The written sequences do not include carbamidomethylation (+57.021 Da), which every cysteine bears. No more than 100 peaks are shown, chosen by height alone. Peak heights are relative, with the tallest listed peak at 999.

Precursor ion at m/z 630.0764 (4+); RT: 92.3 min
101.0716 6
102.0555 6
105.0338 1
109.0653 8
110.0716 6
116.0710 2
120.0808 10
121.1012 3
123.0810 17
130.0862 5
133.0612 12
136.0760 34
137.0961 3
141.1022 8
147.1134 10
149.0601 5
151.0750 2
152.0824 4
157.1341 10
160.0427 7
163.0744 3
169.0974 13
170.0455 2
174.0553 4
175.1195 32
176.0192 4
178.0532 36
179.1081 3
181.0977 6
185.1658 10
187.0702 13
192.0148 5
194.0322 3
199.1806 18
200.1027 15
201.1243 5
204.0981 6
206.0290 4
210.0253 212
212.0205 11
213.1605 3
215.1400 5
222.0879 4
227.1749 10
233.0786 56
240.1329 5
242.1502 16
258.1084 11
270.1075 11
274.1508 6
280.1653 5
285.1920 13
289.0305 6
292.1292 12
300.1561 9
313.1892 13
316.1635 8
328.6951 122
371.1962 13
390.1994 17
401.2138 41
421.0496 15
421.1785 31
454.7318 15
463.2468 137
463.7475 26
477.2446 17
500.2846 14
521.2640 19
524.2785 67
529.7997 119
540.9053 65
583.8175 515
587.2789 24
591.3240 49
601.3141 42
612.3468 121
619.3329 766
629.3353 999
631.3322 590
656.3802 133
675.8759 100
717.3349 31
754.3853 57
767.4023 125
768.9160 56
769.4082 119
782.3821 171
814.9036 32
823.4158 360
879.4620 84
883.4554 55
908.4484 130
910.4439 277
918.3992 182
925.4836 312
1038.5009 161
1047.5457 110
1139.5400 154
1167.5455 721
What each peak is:
175.1195: y1 +R
401.2138: y3 +PE
656.3802: y5 +VR
328.6951: y5(2+)
925.4836: y8 +PGD
463.2468: y8(2+)
583.8175: y11(2+) +GAI
619.3329: y12(2+) +A
675.8759: y13(2+) +I
768.9160: y15(2+) +GE
782.3821: b6
910.4439: b7 +Q
1038.5009: b9 +AG
1167.5455: b10 +E
754.3853: y6-17
908.4484: y8-17
454.7318: y8-17(2+)
601.3141: b5-18
1139.5400: a10
187.0702: internal-GE
200.1027: internal-QA
201.1243: internal-TV
242.1502: internal-IAG
258.1084: internal-AGE
270.1075: internal-PGD
292.1292: internal-YQ
300.1561: internal-GEI
313.1892: internal-IAGA
101.0716: imm(Q)
102.0555: imm(E)
120.0808: imm(F)
136.0760: imm(Y)
463.7475: y8(2+) isotope
Likeliest peptide: FRDTVYQAGEIAGAIPGDVRPER, probability 0.99
PTMs: none; Theoretical neutral mass: 2516.2772 Da; Error: -0.3 ppm; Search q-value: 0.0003; Observed mass: 2516.276 Da; Residues the ladder does not order: F1-Y6, G13-I15, P16-D18, V19-R20, P21-E22

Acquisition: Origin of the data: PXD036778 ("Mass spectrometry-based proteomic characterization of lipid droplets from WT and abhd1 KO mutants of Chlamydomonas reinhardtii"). Sampled organism(s): Chlamydomonas reinhardtii. Recorded for this sample: material: isolated lipid droplets; treatment: nitrogen starvation; genotype: wild type. Peptides were produced with trypsin as the protease. Mass spectrometer: Q Exactive HF.